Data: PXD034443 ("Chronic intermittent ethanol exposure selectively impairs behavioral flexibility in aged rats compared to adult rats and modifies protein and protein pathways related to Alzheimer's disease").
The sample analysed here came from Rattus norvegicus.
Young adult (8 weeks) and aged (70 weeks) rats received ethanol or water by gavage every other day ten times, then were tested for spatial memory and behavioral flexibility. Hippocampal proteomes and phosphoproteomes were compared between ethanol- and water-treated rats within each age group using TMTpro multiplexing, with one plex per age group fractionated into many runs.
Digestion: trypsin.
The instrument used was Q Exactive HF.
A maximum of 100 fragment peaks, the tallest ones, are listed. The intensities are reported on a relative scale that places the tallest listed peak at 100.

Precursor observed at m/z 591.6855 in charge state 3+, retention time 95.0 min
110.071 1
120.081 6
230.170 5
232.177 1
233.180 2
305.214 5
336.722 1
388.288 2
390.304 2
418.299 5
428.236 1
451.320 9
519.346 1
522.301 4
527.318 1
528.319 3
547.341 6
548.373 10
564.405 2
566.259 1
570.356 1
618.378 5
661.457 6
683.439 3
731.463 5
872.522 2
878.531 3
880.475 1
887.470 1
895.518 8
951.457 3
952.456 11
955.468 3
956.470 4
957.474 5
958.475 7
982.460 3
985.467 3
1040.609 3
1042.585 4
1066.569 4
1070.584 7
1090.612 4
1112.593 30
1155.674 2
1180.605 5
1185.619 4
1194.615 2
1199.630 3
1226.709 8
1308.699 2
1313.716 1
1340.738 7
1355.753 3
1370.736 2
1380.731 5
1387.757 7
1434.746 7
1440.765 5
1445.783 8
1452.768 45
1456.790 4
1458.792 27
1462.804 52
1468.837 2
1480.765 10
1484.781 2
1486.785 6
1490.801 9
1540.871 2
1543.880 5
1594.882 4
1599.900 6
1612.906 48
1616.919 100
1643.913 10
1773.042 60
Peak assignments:
  451.320 y1
  548.373 y2
  661.457 y3
  895.518 y5
  1042.585 y6
  1155.674 y7
  1226.709 y8
  1355.753 y9
  418.299 b1
  547.341 b2
  618.378 b3
  731.463 b4
  878.531 b5
  1112.593 b7
  390.304 a1
  519.346 a2
  1773.042 prec
  120.081 imm F
  305.214 cleaved tag
Suggested sequence: (+304.21)-LEALFPDLPK(+304.21) with a sodium ion in place of a proton (+21.982 Da); the site is not settled
P(correct): 0.90